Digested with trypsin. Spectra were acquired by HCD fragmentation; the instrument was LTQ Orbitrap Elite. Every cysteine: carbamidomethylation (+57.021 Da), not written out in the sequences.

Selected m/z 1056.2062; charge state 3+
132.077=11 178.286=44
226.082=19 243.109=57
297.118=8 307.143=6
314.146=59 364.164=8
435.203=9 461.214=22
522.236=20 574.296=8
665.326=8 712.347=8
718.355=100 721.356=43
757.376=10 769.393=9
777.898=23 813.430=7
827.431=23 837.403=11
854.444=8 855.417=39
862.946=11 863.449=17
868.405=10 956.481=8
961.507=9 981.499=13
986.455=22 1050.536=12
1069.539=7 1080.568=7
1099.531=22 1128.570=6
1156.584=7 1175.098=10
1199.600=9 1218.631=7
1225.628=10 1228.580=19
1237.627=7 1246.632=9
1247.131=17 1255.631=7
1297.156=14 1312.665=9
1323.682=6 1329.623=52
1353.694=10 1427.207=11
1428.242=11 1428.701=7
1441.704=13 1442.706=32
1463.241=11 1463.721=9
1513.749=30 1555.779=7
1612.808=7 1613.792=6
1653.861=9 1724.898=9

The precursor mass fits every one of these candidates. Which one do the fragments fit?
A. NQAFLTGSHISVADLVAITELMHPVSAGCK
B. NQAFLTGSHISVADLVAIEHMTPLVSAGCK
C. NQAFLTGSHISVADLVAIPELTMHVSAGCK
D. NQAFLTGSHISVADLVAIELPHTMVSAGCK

A, i.e. NQAFLTGSHISVADLVAITELMHPVSAGCK. b and y ion matches: 34 for A, 30 for B, 30 for C and 30 for D.

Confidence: confident, 99%
Peak assignments: 307.143: y2, 364.164: y3, 435.203: y4, 522.236: y5, 718.355: y7, 855.417: y8, 986.455: y9, 1099.531: y10, 1228.580: y11, 1329.623: y12, 665.326: y12^2, 1442.706: y13, 1513.749: y14, 757.376: y14^2, 1612.808: y15, 863.449: y16^2, 956.481: y18^2, 1246.632: y24^2, 1297.156: y25^2, 1353.694: y26^2, 243.109: b2, 314.146: b3, 461.214: b4, 574.296: b5, 1069.539: b10, 1156.584: b11, 1255.631: b12, 1441.704: b14, 721.356: b14^2, 777.898: b15^2, 1653.861: b16, 827.431: b16^2, 1724.898: b17, 862.946: b17^2, 837.403: y8-18, 226.082: b2-17, 297.118: b3-17, 1237.627: b12-18, 712.347: b14-18^2, 769.393: b15-17^2, 854.444: b17-17^2, 961.507: b19-17^2, 1128.570: a11, 1050.536: parent-17^3, 1247.131: y24^2 13C